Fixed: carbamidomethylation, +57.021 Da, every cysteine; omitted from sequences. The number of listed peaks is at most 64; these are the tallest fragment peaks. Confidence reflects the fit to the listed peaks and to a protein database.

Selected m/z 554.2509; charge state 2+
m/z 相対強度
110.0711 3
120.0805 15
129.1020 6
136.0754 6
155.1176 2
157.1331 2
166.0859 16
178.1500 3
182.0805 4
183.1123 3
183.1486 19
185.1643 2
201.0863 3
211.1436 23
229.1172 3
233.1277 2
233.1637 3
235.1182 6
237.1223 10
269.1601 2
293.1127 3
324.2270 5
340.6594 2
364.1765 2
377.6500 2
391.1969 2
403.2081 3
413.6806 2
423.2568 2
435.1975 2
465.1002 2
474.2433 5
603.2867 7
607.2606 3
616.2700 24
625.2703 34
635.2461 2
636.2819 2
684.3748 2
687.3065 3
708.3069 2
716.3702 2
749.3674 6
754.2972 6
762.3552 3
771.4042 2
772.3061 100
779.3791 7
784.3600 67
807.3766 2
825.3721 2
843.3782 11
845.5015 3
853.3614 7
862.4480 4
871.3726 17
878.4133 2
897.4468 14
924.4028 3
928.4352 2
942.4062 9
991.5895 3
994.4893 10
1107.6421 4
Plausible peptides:
1. HPFENM(ox)VAF (prob. 99%)
Calculated monoisotopic mass: 1106.4855 Da | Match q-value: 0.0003 | From protein: Jouberin (AHI1, Q8N157) | Position in protein: 896-904 | Precursor neutral mass: 1106.487 Da
Labelled peaks: 110.0711 immonium H, 120.0805 immonium F, 166.0859 y1, 235.1182 b2, 237.1223 y2, 364.1765 b3-H2O, 377.6500 b6-H2O^2, 607.2606 b5-H2O, 625.2703 b5, 635.2461 int PFENM(ox), 708.3069 b6-CH4SO, 754.2972 b6-H2O, 772.3061 b6, 807.3766 b7-CH4SO, 843.3782 a7, 853.3614 b7-H2O, 871.3726 b7, 878.4133 b8-CH4SO, 924.4028 b8-H2O, 942.4062 b8

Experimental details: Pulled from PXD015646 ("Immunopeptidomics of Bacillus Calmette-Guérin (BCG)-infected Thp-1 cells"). Sample details: organism: Homo sapiens infected with Mycobacterium bovis BCG; strain: THP-1; material: macrophage-like cells (PMA-differentiated); treatment: infection with BCG-GFP; extract: HLA class I-bound peptides (W6/32 immunoprecipitation); fraction: pooled odd HPLC fractions. There was no protease digestion in this experiment. Spectra were acquired on Orbitrap Fusion Lumos.